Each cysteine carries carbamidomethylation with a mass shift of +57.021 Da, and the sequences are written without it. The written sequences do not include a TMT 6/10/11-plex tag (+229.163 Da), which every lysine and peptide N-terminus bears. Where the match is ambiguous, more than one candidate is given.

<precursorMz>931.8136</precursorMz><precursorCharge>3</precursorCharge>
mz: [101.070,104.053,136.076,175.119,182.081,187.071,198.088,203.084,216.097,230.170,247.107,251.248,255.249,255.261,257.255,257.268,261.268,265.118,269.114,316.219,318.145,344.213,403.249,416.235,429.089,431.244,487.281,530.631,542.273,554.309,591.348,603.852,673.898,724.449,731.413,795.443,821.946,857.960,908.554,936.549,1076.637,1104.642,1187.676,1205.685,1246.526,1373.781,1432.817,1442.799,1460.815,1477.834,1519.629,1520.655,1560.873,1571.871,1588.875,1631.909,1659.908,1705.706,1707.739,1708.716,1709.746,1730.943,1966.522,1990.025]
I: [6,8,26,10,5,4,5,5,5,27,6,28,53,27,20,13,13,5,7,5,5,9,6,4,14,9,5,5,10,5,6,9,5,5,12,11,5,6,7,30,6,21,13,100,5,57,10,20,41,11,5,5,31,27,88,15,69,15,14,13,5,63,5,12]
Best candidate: GEYKPATPASQAAMQSLYTASY 99%
Modifications: only the fixed ones | Chemical formula: C119[13C]8H195N27[15N]2O39S | Calculated mass: 2792.4097 Da | Precursor error: +3.3 ppm | Share of listed intensity explained: 63% | Measured neutral mass: 2792.419 Da | Cleavage: one end was not made by the enzyme
Fragment ions: [(182.081, "y1"), (269.114, "y2"), (416.235, "b2"), (936.549, "b4"), (1104.642, "b6"), (1205.685, "b7"), (1373.781, "b9"), (1460.815, "b10"), (1588.875, "b11"), (1659.908, "b12"), (1730.943, "b13"), (1990.025, "b15"), (1187.676, "b7-H2O"), (1442.799, "b10-H2O"), (821.946, "b12-NH3 2+"), (908.554, "a4"), (1432.817, "a10"), (1560.873, "a11"), (1631.909, "a12"), (198.088, "internal SQ-H2O"), (203.084, "internal AM"), (216.097, "internal SQ"), (247.107, "internal YT-H2O"), (265.118, "internal YT"), (101.070, "imm Q"), (104.053, "imm M"), (136.076, "imm Y"), (230.170, "whole tag")]

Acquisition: Organism(s): Cyprinodon variegatus. Sample conditions: run type: fraction series; material: liver; sex: male; TMT mix: 5 ethinyl estradiol 100 ng/L pools and 5 solvent control (DMSO) pools; time: 7 days exposure. The enzyme used for digestion was trypsin. Source instrument: LTQ Orbitrap Elite.